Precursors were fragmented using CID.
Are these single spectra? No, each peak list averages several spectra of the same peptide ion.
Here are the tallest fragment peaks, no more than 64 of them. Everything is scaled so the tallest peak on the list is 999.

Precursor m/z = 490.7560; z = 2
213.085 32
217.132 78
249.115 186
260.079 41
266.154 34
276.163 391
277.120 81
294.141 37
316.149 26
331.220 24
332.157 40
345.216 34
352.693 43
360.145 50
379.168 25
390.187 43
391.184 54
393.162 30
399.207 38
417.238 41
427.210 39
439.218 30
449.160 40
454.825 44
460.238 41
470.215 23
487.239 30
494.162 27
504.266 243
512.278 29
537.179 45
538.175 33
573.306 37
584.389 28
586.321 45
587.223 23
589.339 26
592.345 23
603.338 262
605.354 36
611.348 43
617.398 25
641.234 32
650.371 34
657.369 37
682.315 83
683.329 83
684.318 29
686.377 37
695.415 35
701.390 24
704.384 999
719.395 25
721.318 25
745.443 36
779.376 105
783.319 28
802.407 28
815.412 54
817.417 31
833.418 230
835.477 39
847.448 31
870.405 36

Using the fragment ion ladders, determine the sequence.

The precursor ion (m/z 490.7560, charge 2+) has a neutral mass of 979.497 Da.

The y series is read from the C-terminus and starts from water plus a proton (19.018):
y2 276.163: +257.145 = possibly E + K, or R + T
y3 391.184: +115.021 = D
y4 504.266: +113.082 = L/I
y5 603.338: +99.072 = V
y6 704.384: +101.046 = T
y7 833.418: +129.034 = E
Step from the last y ion to MH+: 147.09 = F

These singly charged ions give only part of the sequence: FETVLD<257.145>. Read L as L or I.

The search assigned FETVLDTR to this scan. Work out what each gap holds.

- TR: calculated 257.149, observed 257.145
The whole peptide comes to 979.497 Da, against 979.497 measured.

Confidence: firm
Peaks accounted for:
249.115	a2
276.163	y2
277.120	b2
352.693	y6 2+
360.145	b3-H2O
391.184	y3
487.239	y4-NH3
504.266	y4
586.321	y5-NH3
603.338	y5
686.377	y6-H2O
704.384	y6
815.412	y7-H2O
833.418	y7